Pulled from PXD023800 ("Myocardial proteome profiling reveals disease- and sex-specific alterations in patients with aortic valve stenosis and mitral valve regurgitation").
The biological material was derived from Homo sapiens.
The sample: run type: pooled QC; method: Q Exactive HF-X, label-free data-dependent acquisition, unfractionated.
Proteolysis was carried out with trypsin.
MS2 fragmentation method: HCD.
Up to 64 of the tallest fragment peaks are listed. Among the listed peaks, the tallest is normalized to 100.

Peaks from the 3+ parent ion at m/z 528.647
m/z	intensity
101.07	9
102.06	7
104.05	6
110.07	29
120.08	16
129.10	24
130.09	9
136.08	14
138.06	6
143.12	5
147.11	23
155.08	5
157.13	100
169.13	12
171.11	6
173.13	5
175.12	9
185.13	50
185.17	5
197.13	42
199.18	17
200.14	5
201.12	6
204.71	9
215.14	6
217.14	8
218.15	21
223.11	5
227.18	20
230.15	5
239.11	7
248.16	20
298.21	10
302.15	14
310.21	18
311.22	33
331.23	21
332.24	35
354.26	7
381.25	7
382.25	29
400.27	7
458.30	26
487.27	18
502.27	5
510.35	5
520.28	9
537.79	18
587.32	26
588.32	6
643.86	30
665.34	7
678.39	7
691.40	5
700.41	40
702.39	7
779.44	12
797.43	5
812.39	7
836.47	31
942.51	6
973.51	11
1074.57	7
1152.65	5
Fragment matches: a2 at 157.13; b2 at 185.13; IT-18 internal at 197.13; y13^2 at 700.41; y8 at 836.47; y12^2 at 643.86; Imm-H at 110.07; y4 at 458.30; y11^2 at 587.32; y1-18 at 129.10; y1 at 147.11; y2 at 248.16; IL internal at 227.18; y10^2 at 537.79; y9^2 at 487.27; IL-28 internal at 199.18; y7 at 779.44; y9 at 973.51; b3 at 298.21; y1-17 at 130.09; TH internal at 239.11; y10 at 1074.57; VT internal at 201.12; IT internal at 215.14; VT-28 internal at 173.13; y13-18^2 at 691.40; GP internal at 155.08; y2-18 at 230.15
Ranking:
1. AILLVTHGPSHPITK	0.99
PTMs: none | Calculated monoisotopic mass: 1582.9195 Da | Share of listed intensity explained: 61% | Protein match: Histone-lysine N-methyltransferase SMYD1 (SMYD1, Q8NB12) | Measured neutral mass: 1582.919 Da | Termini: one end was not made by the enzyme | Order not fixed by the main ion series: A1-I2, P9-H11, P12-I13